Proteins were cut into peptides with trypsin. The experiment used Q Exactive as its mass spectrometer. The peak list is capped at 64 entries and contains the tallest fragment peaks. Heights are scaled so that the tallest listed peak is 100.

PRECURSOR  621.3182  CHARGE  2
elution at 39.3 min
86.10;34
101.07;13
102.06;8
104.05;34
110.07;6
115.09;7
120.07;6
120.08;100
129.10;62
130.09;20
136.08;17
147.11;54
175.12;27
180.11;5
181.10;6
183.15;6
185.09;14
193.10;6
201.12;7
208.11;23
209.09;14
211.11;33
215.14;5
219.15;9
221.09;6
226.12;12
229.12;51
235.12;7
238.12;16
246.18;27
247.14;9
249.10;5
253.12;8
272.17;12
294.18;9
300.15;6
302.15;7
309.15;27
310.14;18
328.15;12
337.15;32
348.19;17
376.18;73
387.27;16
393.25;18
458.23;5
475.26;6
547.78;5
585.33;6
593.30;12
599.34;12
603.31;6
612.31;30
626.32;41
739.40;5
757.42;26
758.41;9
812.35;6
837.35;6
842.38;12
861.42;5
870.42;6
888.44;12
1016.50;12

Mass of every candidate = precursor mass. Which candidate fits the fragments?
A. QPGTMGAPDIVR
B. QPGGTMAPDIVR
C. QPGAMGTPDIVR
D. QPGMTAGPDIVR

C
The b and y ions that match come to 5 for A, 5 for B, 7 for C and 5 for D.

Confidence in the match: 0.99
Fragment ions: 175.12 (y1); 387.27 (y3); 599.34 (y5); 757.42 (y7); 888.44 (y8); 1016.50 (y10); 226.12 (b2); 739.40 (y7-18); 208.11 (b2-18); 209.09 (b2-17); 337.15 (b4-17); 837.35 (b9-18); 101.07 (a1); 612.31 (p-18^2+); 86.10 (Imm-L/I); 104.05 (Imm-M)